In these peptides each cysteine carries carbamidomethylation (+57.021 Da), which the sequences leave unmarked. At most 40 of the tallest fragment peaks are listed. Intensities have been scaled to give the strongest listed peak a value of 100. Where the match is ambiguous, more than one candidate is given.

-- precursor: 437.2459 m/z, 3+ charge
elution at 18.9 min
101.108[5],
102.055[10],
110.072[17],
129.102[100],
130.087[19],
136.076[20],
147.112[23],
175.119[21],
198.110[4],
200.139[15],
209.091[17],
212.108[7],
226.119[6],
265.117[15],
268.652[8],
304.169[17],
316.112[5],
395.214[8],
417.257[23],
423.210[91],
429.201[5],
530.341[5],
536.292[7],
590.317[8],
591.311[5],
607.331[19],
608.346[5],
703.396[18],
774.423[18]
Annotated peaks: 147.112: y1, 590.317: y5, 703.396: y6, 774.423: y7, 423.210: b3, 212.108: b3²⁺, 536.292: b4, 268.652: b4²⁺, 607.331: b5, 304.169: b5²⁺, 129.102: y1-H2O, 130.087: y1-NH3, 395.214: a3, 200.139: AK internal, 316.112: DEA internal, 101.108: immonium K, 102.055: immonium E, 110.072: immonium H
Candidates, best first:
1) REHLAIDEAKK 0.99
Modified residues: none
Theoretical neutral mass: 1308.7150 Da
Error: +0.7 ppm
Matched intensity: 76%
Cleavages seen: 5 of 10
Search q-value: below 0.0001
Order not shown by the fragments: R1-H3, D7-K10

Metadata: The analysed material came from Microbacterium sp. Experimental condition: strain: Viu2A. Proteins were digested with trypsin. The instrument used was Q Exactive HF.